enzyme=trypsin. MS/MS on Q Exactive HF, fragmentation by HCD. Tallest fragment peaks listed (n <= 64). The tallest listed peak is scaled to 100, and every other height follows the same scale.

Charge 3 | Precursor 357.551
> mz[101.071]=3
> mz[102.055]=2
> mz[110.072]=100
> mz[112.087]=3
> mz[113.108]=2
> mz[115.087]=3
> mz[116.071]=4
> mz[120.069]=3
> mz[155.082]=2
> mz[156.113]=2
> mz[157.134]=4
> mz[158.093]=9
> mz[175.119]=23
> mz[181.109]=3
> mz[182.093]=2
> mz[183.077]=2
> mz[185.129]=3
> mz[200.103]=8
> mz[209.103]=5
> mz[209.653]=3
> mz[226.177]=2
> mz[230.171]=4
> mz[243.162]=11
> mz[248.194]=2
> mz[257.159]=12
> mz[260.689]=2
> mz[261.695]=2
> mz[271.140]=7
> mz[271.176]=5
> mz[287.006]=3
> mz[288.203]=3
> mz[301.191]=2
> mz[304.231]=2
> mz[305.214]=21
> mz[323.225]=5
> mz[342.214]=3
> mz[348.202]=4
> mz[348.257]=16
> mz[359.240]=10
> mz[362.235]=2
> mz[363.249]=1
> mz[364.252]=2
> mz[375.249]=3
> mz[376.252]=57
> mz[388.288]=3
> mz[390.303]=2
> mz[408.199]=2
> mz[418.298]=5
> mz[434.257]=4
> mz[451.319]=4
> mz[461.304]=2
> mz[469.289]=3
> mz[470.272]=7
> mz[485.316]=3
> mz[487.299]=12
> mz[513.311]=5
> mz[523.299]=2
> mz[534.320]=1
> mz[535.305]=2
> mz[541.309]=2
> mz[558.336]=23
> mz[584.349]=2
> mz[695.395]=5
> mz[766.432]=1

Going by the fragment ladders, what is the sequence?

With a charge of 3+, the precursor at m/z 357.551 amounts to 1069.631 Da as a neutral molecule.

y series from the C-terminal end, starting value H2O + H+ (19.018):
y1 175.119: +156.101 = R
y2 288.203: +113.084 = L/I
y3 359.240: +71.037 = A
y4 487.299: +128.059 = Q
y5 558.336: +71.037 = A
y6 695.395: +137.059 = H
Delta mass, final y ion to intact peptide (MH+): 375.24 = A with the terminal +304.21

b series, reading in from the N-terminus, initial value a proton (1.007):
b1 376.252: +375.245 = A with the terminal +304.21
b2 513.311: +137.059 = H
b3 584.349: +71.038 = A

Peptide match [TMTpro]-AHAQAIR; calc. mass 1069.632 Da. The ladders do not distinguish L from I.

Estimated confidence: confident
Marked peaks:
* 101.071 = Q immonium
* 110.072 = H immonium
* 112.087 = R-NH3 immonium
* 157.134 = int. AI-CO
* 158.093 = y1-NH3
* 175.119 = y1
* 181.109 = int. HA-CO
* 185.129 = int. AI
* 200.103 = int. AQ
* 209.103 = int. HA
* 257.159 = b2^2+
* 271.140 = int. AQA
* 271.176 = y2-NH3
* 288.203 = y2
* 305.214 = cleaved tag
* 342.214 = y3-NH3
* 348.202 = y6^2+
* 348.257 = a1
* 359.240 = y3
* 376.252 = b1
* 408.199 = int. HAQA
* 469.289 = y4-H2O
* 470.272 = y4-NH3
* 485.316 = a2
* 487.299 = y4
* 513.311 = b2
* 541.309 = y5-NH3
* 558.336 = y5
* 584.349 = b3
* 695.395 = y6